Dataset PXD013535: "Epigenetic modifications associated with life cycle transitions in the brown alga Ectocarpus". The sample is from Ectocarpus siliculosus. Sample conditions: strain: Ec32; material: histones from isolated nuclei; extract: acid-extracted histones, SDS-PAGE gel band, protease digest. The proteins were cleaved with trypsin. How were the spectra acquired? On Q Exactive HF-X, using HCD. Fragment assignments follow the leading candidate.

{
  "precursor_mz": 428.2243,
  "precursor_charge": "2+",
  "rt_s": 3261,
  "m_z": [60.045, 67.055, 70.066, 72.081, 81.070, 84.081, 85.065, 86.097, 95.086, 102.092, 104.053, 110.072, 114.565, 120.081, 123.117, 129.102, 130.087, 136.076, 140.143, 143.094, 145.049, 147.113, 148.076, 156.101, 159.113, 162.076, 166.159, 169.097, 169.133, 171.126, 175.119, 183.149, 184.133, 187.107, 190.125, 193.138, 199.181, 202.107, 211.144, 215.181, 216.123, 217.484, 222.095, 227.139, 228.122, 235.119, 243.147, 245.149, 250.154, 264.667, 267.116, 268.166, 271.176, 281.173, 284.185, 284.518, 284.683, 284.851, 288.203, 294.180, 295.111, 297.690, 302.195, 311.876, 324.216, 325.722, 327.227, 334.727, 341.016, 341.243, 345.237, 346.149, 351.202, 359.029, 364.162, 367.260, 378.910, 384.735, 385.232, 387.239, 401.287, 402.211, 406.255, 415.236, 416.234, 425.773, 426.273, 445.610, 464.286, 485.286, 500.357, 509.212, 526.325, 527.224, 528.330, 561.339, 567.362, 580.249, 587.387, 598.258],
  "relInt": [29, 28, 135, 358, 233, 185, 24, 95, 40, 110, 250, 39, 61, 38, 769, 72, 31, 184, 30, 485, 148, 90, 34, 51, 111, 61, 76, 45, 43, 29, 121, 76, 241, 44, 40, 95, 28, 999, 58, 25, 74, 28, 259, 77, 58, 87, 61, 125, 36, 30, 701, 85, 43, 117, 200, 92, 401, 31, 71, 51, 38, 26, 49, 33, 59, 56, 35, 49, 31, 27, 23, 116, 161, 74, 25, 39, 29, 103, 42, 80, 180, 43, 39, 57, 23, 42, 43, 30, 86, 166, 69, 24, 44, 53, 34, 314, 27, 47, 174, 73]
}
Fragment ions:
- 70.066: immonium P
- 84.081: immonium K-NH3
- 86.097: immonium L/I
- 104.053: immonium M
- 120.081: immonium F
- 129.102: y_1-H2O+
- 130.087: y_1-NH3+
- 136.076: immonium Y
- 147.113: y_1+
- 267.116: a_2+
- 268.166: int(PLG)
- 281.173: y_5++
- 294.180: y_2+
- 295.111: b_2+
- 351.202: y_3+
- 415.236: int(PLGF)
- 464.286: y_4+
- 561.339: y_5+
Best hit: MYPLGFK
Assignment confidence: 99%
Competing matches: n/a
Modified residues: none
Chemical formula: C42H62N8O9S
Monoisotopic mass: 854.4360 Da
Error: -2.3 ppm
Intensity explained: 25%
Observed mass: 854.434 Da
Stretches of unproven order: M1-Y2
Likely interfering peptide: HPEYAVSVLLR (3+), giving y_1+ 175.119, b_2+ 235.119, y_2+ 288.203, b_3+ 364.162, y_3+ 401.287, y_4+ 500.357, b_4+ 527.224, y_5+ 587.387, b_5+ 598.258